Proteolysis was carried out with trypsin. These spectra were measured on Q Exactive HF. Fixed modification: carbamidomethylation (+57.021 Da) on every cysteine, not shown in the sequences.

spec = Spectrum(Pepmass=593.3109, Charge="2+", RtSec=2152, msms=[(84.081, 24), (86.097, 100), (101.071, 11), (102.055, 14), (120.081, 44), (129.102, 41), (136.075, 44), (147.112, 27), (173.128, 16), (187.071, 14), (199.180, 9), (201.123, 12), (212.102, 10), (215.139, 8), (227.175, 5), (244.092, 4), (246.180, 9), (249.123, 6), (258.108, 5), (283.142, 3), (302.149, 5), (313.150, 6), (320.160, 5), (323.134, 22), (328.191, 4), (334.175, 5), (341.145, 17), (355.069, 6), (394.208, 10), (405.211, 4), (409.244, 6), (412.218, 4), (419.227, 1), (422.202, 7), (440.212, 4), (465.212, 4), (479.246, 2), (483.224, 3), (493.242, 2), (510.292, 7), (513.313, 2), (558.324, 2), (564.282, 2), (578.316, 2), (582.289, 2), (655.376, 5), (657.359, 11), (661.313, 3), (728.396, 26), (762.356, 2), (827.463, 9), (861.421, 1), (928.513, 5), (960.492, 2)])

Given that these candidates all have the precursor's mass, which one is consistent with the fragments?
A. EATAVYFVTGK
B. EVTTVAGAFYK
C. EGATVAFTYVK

EGATVAFTYVK, candidate C. Count of matched b and y ions: 1 for A, 1 for B and 10 for C.

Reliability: firm
Peak annotations: y1+ +K at 147.112 | y2+ +V at 246.180 | y3+ +Y at 409.244 | y4+ +T at 510.292 | y5+ +F at 657.359 | y6+ +A at 728.396 | y7+ +V at 827.463 | y8+ +T at 928.513 | b2+ +EG at 187.071 | b3+ +A at 258.108 | y1-H2O+ at 129.102 | b4-H2O+ at 341.145 | b5-H2O+ at 440.212 | a1+ at 102.055 | int TV-CO at 173.128 | int TV at 201.123 | int FT at 249.123 | int AFT-H2O at 302.149 | int AFT at 320.160 | int TVAF at 419.227 | int AFTY at 483.224 | Imm-K-NH3 at 84.081 | Imm-F at 120.081 | Imm-Y at 136.075